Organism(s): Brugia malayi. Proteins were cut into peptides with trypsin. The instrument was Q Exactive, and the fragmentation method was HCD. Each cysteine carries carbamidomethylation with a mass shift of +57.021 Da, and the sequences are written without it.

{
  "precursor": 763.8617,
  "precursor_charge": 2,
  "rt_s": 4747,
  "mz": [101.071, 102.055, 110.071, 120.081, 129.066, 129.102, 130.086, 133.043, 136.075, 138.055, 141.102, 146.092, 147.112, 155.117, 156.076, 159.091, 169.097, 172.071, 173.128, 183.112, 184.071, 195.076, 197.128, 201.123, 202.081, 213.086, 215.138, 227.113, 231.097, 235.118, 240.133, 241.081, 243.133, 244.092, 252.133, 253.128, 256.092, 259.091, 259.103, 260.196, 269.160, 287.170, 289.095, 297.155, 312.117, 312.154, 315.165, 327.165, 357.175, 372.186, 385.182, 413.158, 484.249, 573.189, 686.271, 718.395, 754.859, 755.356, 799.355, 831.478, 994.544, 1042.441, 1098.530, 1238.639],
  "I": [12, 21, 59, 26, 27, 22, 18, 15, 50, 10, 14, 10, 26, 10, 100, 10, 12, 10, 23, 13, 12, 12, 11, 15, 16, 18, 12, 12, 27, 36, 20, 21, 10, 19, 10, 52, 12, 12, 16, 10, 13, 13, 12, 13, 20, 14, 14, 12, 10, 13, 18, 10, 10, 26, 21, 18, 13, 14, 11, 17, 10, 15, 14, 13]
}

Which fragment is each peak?
156.076 (y1); 110.071 (immonium H); 253.128 (y2); 235.118 (y2-H2O); 573.189 (y4); 173.128 (a2); 686.271 (y5); 240.133 (b3-H2O); 259.103 (SGN internal); 133.043 (immonium C(cam)); 201.123 (b2); 1042.441 (y8); 183.112 (b2-H2O); 372.186 (b4); 101.071 (immonium Q); 799.355 (y6); 357.175 (LDQ internal); 413.158 (y3)

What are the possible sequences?
ISGNLDQLLCCPH (secure)

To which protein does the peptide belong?
Bm5853 (Bm5853, A0A1I9GDI3), residues 103 to 115.

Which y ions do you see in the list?
y1, y2, y3, y4, y5, y6 and y8.